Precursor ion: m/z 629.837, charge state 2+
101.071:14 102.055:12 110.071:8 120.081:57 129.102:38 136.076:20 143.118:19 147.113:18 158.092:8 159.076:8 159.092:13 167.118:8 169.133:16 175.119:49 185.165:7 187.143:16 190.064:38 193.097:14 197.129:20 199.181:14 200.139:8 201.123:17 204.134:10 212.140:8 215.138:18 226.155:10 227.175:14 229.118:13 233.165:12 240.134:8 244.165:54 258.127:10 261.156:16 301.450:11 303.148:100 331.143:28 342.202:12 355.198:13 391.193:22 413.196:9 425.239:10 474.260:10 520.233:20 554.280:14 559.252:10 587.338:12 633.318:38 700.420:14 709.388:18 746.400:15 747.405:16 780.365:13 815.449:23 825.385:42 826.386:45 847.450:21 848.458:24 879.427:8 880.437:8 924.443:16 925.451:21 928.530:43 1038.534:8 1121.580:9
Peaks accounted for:
m/z 303.148: a2
m/z 244.165: y2
m/z 928.530: y8
m/z 190.064: a1
m/z 129.102: y1-H2O
m/z 331.143: b2
m/z 815.449: y7
m/z 147.113: y1
m/z 700.420: y6
m/z 355.198: y3-H2O
m/z 342.202: y6-NH3++
m/z 587.338: y5
m/z 102.055: Imm-E
m/z 226.155: y2-H2O
m/z 474.260: y4
m/z 559.252: b4
Top hit: (+57.02)-C(+57.02)IIDILTEPK, 0.65

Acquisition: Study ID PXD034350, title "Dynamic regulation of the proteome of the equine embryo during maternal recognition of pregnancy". The sample was prepared from Equus caballus. Conditions of this sample: material: embryo (conceptus). Enzyme used for proteolysis: trypsin. Instrument = Q Exactive HF; fragmentation = HCD.